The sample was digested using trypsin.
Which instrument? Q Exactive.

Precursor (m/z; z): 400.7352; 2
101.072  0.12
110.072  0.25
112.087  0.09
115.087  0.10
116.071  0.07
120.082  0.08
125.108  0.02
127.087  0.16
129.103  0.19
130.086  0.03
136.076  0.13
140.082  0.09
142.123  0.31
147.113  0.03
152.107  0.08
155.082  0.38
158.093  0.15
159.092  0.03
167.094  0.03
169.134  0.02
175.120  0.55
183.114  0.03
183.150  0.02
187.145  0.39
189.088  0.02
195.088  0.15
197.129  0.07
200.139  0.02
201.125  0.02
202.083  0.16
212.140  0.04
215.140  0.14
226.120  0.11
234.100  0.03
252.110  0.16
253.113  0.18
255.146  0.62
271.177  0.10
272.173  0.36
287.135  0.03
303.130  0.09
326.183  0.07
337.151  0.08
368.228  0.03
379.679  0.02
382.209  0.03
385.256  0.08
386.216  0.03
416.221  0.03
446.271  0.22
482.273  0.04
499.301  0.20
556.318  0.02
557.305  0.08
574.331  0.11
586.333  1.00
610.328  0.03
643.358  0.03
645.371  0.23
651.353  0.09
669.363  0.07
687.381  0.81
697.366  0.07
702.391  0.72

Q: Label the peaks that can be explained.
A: 175.12 is y1, 272.17 is y2, 385.26 is y3, 499.30 is y4, 586.33 is y5, 687.38 is y6, 215.14 is b2, 158.09 is y1-NH3, 255.15 is y2-NH3, 368.23 is y3-NH3, 482.27 is y4-NH3, 197.13 is b2-H2O, 187.15 is a2, 189.09 is internal TS, 202.08 is internal SN, 303.13 is internal TSN, 112.09 is R-NH3 immonium

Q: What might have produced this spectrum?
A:
* ITSNIPR | 99%

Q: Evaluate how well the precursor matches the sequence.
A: Compared with the calculated m/z (400.7349), the error amounts to +0.8 ppm.